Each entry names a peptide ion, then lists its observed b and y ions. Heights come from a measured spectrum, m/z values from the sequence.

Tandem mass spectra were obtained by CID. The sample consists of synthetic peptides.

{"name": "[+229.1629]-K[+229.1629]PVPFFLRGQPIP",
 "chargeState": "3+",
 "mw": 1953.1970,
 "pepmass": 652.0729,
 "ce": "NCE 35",
 "mzs": [294.22,342.74,392.28,514.34,586.33,587.43,722.47,783.55,815.01,863.53,920.07,927.54,1171.66,1367.78],
 "intensities": [12,3,29,12,15,21,3,6,38,9,100,9,15,6],
 "ann": ["b1++","b2++","b3++","b5++","y10++","b1","b8++","b3","b10++","b11++","b12++","y8","y10","y12"]}

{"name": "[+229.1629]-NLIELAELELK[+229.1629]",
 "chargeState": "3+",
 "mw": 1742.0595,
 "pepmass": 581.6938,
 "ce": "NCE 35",
 "mzs": [366.25,376.28,430.77,457.30,466.29,489.36,522.83,570.38,618.40,643.89,699.42,700.43,731.49,812.51,860.53,883.55,1012.59],
 "intensities": [4,100,3,1,3,48,3,7,33,4,4,3,5,7,3,10,14],
 "ann": ["y4++","y1","y5++","b2","y6++","y2","y7++","b3","y3","y9++","b4","y10++","y4","b5","y5","b6","b7"]}

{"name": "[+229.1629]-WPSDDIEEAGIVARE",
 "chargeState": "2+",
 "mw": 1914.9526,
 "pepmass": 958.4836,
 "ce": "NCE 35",
 "mzs": [375.20,416.25,474.27,513.30,587.35,600.33,601.31,644.37,702.34,715.41,750.86,830.39,844.45,884.96,943.47,973.49,1072.51,1086.58,1201.56,1272.59,1316.63,1329.62,1403.66,1442.70,1500.72,1541.77,1612.81],
 "intensities": [1,39,3,7,2,3,2,6,1,62,15,41,21,34,7,6,14,51,60,4,4,8,5,6,100,3,1],
 "ann": ["y3","b1","y4","b2","y5","b3","y11++","y6","y13++","y7","y14++","b5","y8","b14++","b6","y9","b7","y10","b8","b9","y12","b10","y13","b11","y14","b12","b13"]}

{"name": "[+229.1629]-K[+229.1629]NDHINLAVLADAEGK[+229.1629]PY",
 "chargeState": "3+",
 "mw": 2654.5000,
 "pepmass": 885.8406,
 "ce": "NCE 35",
 "mzs": [279.13,408.75,477.28,533.82,590.85,636.39,646.36,647.39,681.88,682.91,693.41,732.44,738.42,788.98,795.44,816.50,822.46,824.50,893.49,917.53,978.03,982.05,1008.52,1010.57,1079.56,1189.19,1192.64,1291.71,1362.75],
 "intensities": [3,15,3,3,9,3,12,36,3,48,18,76,9,61,42,12,100,52,6,30,6,52,15,15,15,48,15,6,3],
 "ann": ["y2","b3++","b4++","b5++","b6++","y3","y10++","b7++","y11++","b8++","y4","b9++","y12++","b10++","y13++","b3","y5","b11++","y6","b13++","y16++","b14++","y7","b15++","y8","b16++","y9","y10","y11"]}

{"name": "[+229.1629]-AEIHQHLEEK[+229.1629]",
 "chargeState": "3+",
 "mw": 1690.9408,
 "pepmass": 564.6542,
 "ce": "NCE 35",
 "mzs": [301.21,317.68,340.70,374.23,376.28,404.73,430.25,442.76,473.26,505.32,506.78,529.80,543.33,575.31,594.32,631.86,634.36,658.84,680.39,696.38,747.45,808.45,884.50,945.51,1012.56],
 "intensities": [3,6,10,2,50,29,28,48,84,44,19,53,54,8,33,25,100,22,46,2,70,49,19,1,2],
 "ann": ["b1","y3++","b4++","y4++","y1","b5++","b2","y5++","b6++","y2","y6++","b7++","b3","y7++","b8++","y8++","y3","b9++","b4","y9++","y4","b5","y5","b6","y6"]}

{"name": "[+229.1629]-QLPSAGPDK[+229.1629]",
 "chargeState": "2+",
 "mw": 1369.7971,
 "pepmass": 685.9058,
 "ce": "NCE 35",
 "mzs": [358.23,358.71,376.28,450.75,471.31,507.30,568.37,588.36,645.38,655.40,716.41,726.43,783.46,803.45,900.50,995.54,1013.58],
 "intensities": [49,6,44,2,61,2,1,9,20,9,7,9,5,7,100,39,23],
 "ann": ["b1","y5++","y1","y7++","b2","y8++","b3","y3","y4","b4","y5","b5","b6","y6","y7","b8","y8"]}

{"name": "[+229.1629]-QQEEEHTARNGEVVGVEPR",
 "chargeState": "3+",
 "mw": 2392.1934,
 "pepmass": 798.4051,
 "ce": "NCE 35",
 "mzs": [272.17,358.23,486.29,505.74,556.26,557.30,591.78,606.33,615.33,641.85,656.37,669.83,692.37,726.86,744.37,755.44,760.90,819.89,825.42,869.42,873.42,889.94,918.96,941.51,947.47,954.46,997.00,1010.47,1018.49,1055.55,1061.52,1110.05,1111.52],
 "intensities": [17,3,3,2,2,2,1,1,5,2,2,3,2,1,8,9,12,9,9,5,10,6,6,3,10,2,14,3,4,4,100,4,3],
 "ann": ["y2","b1","b2","b6++","b7++","y5","b8++","y11++","b3","y12++","y6","b9++","y13++","b10++","b4","y7","y14++","b12++","y15++","b13++","b5","y16++","b14++","y9","b15++","y17++","b16++","b6","y18++","y10","b17++","b18++","b7"]}

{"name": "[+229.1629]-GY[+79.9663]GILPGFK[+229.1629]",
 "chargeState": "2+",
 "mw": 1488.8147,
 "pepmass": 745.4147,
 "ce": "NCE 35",
 "mzs": [287.19,376.28,523.34,530.22,580.37,587.24,677.42,700.33,790.50,813.41,910.46,960.61,967.49,1114.55,1203.64],
 "intensities": [2,11,7,4,5,3,100,22,15,76,1,4,3,7,1],
 "ann": ["b1","y1","y2","b2","y3","b3","y4","b4","y5","b5","b6","y7","b7","b8","y8"]}

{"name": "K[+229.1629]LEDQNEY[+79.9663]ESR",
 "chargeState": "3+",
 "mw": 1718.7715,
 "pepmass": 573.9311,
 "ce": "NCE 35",
 "mzs": [175.12,236.18,262.15,300.70,382.14,391.19,422.24,439.16,471.35,479.26,503.19,543.79,560.70,600.39,625.22,634.22,665.30,681.76,715.42,729.82,763.27,773.34,843.48,877.31,957.52,1120.39],
 "intensities": [7,4,13,8,4,22,34,50,68,56,41,100,66,62,15,74,19,5,27,18,40,14,36,41,4,3],
 "ann": ["y1","b2++","y2","b3++","y5++","y3","b5++","y6++","b2","b6++","y7++","b7++","y8++","b3","y9++","y4","b8++","y10++","b4","b9++","y5","b10++","b5","y6","b6","y8"]}

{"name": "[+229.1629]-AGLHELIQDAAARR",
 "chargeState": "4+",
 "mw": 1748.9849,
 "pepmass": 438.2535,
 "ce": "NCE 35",
 "mzs": [175.12,237.15,272.67,301.21,304.69,330.18,331.22,338.53,358.23,369.21,394.21,402.26,425.75,427.23,450.75,471.31,473.29,482.29,507.30,525.97,544.33,546.32,571.82,603.84,608.37,639.36,640.35,737.41,850.50],
 "intensities": [6,3,100,1,49,3,1,1,7,61,14,4,25,26,43,62,6,10,47,9,8,4,66,41,8,3,4,4,2],
 "ann": ["y1","y4++","y5++","b1","b4++","y6++","y2","y9+++","b2","b5++","y7++","y3","b6++","y11+++","y8++","b3","y4","b7++","y9++","b13+++","y5","b8++","y10++","b9++","b4","b10++","y11++","b5","b6"]}

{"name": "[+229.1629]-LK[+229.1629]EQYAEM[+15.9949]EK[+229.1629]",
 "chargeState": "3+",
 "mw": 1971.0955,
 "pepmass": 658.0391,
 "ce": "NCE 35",
 "mzs": [376.28,415.28,596.36,636.80],
 "intensities": [1,2,3,100],
 "ann": ["y1","b3++","b6++","y8++"]}

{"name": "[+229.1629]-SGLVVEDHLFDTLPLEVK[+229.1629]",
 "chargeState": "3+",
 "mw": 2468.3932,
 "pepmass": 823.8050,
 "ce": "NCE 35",
 "mzs": [359.24,376.28,407.77,464.31,475.34,487.31,514.83,533.79,586.38,590.33,604.39,645.88,663.87,685.44,702.42,717.47,721.38,770.95,771.90,828.46,876.97,927.61,929.51,933.51,942.52,992.05,998.04,1028.66,1047.57,1048.60,1066.57,1077.11,1143.68,1179.66,1290.75,1403.83,1542.80,1655.92],
 "intensities": [2,28,4,2,20,9,2,78,13,85,24,4,54,9,4,9,100,13,85,7,11,28,35,13,2,2,54,35,22,11,11,2,17,4,33,11,2,7],
 "ann": ["y4++","y1","y5++","y6++","y2","b3","y7++","b8++","b4","b9++","y3","y9++","b10++","b5","y10++","y4","b11++","y11++","b12++","y12++","b14++","y6","b7","b15++","y14++","y15++","b16++","y7","b17++","y16++","b8","y17++","y8","b9","y9","y10","b12","y12"]}

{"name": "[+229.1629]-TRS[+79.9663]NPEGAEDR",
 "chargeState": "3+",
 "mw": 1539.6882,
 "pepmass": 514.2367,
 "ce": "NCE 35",
 "mzs": [175.12,244.16,274.13,290.15,327.66,331.22,384.68,387.17,419.19,433.21,444.20,487.32,490.23,497.73,526.24,547.25,561.76,626.28,654.32,676.29,683.80,768.36,773.34,887.39],
 "intensities": [15,7,2,29,12,2,14,6,2,1,2,100,5,15,2,16,7,44,3,6,36,2,33,8],
 "ann": ["y1","b2++","y5++","y2","b3++","b1","b4++","y7++","y3","b5++","y8++","b2","y4","b6++","b7++","y5","b8++","b9++","b3","y6","b10++","b4","y7","y8"]}

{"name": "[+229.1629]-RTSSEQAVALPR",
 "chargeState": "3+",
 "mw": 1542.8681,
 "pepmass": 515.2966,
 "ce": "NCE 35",
 "mzs": [175.12,193.64,244.16,272.17,278.18,287.68,313.70,331.20,385.26,386.27,395.72,442.25,456.29,459.75,485.77,487.32,495.26,544.80,555.36,580.32,626.40,636.86,661.38,685.39,754.46,790.43,883.50,918.48,970.53,989.52,1057.56,1159.63],
 "intensities": [6,2,4,11,1,2,2,4,14,5,64,2,62,60,2,11,67,30,43,100,44,37,2,9,27,7,3,3,1,4,3,3],
 "ann": ["y1","b1++","b2++","y2","y5++","b3++","y6++","b4++","y3","b1","b5++","y8++","y4","b6++","y9++","b2","b7++","b8++","y5","b9++","y6","b10++","b4","b11++","y7","b5","y8","b6","y9","b7","y10","b9"]}